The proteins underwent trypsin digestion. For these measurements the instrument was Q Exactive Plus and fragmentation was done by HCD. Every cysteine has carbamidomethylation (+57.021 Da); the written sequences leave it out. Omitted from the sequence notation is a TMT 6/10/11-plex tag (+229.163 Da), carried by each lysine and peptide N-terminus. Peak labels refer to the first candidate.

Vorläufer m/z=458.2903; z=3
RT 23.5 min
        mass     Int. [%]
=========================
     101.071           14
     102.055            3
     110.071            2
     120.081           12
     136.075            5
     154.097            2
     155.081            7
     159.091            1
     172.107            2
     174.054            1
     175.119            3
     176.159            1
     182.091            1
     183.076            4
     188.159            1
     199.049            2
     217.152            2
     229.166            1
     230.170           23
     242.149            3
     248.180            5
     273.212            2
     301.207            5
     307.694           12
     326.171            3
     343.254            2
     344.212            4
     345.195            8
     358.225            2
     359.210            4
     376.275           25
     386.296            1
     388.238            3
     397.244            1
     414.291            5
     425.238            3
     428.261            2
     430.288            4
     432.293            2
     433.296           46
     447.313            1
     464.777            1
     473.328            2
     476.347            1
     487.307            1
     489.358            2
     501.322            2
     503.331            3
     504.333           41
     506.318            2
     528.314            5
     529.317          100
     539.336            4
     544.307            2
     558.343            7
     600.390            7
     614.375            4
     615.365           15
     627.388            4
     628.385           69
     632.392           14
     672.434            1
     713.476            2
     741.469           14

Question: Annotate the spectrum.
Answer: {"imm(Q)": 101.071, "y2 2+": 217.152, "cleaved tag": 230.170, "internal IQ": 242.149, "a1": 273.212, "b1": 301.207, "y8 3+": 358.225, "y1": 376.275, "a2": 386.296, "b2": 414.291, "y2": 433.296, "y3-NH3": 487.307, "a3": 501.322, "y3": 504.333, "y8-NH3 2+": 528.314, "b3": 529.317, "a4": 600.390, "y4-NH3": 615.365, "b4": 628.385, "y4": 632.392, "a5": 713.476, "b5": 741.469}

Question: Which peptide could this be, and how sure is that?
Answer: ALDVIQAGK
Est. probability: 99%
Runners-up: none close